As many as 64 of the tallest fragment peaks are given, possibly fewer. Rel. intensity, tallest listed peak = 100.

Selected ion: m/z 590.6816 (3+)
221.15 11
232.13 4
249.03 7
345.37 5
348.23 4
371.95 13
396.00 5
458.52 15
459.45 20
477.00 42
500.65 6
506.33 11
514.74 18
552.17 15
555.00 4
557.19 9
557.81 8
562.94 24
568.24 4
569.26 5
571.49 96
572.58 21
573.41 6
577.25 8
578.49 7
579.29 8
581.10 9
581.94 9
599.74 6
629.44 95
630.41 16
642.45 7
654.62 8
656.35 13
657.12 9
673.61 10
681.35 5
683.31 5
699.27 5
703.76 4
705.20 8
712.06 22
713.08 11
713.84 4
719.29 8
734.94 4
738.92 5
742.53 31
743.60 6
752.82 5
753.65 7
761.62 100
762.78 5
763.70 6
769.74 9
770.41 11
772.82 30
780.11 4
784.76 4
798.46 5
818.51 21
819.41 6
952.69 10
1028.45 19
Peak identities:
y(3) 345.37
y(4) 459.45
y(6) 629.44
y(7) 742.53
y(7)^2+ 371.95
y(9) 952.69
y(9)^2+ 477.00
y(12)^2+ 654.62
y(13)^2+ 712.06
y(14)^2+ 761.62
y(15)^3+ 557.19
b(3) 348.23
b(5) 577.25
b(7) 818.51
b(8)^2+ 458.52
b(9)^2+ 514.74
b(10)^2+ 571.49
b(12)^2+ 656.35
b(14)^2+ 770.41
b(15)^2+ 798.46
a(2) 221.15
y(6) M+1 630.41
y(7) M+1 743.60
b(7) M+1 819.41
Proposed peptide: TFVDNKIPILGINLGR (0.99)
Elemental formula: C81H136N22O22; Calculated mass: 1769.0200 Da; Error: +1.7 ppm; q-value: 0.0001

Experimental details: The study's record names Bathymodiolus thermophilus and Bathymodiolus azoricus. Sample conditions: material: gill tissue. The protein sample was treated with trypsin for digestion. Fragments were measured at unit resolution, so match them within 0.5 m/z.